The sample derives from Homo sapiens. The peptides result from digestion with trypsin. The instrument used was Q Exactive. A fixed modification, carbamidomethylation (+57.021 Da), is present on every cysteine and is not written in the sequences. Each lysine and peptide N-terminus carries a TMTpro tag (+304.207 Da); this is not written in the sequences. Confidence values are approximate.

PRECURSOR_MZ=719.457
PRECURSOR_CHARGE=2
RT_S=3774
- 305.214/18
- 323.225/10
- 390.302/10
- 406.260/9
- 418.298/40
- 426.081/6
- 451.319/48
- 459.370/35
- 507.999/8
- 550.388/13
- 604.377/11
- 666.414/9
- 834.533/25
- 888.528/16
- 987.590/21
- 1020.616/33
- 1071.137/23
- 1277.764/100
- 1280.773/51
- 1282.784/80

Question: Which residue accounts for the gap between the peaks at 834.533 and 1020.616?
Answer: Spacing 186.083 -> tryptophan (W), residue mass 186.079.

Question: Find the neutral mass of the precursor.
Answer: The expression (m/z − 1.00728) × 2 evaluates to 1436.899 Da.

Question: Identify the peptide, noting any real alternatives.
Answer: LWNGLVK
Posterior probability: 95%

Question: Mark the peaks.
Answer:
| m/z | ion |
|---|---|
| 451.319 | y1 |
| 550.388 | y2 |
| 834.533 | y5 |
| 1020.616 | y6 |
| 418.298 | b1 |
| 604.377 | b2 |
| 888.528 | b5 |
| 987.590 | b6 |
| 390.302 | a1 |
| 305.214 | tag ion |

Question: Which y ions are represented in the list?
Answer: y1, y2, y5 and y6.

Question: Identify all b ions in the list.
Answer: b1, b2, b5 and b6.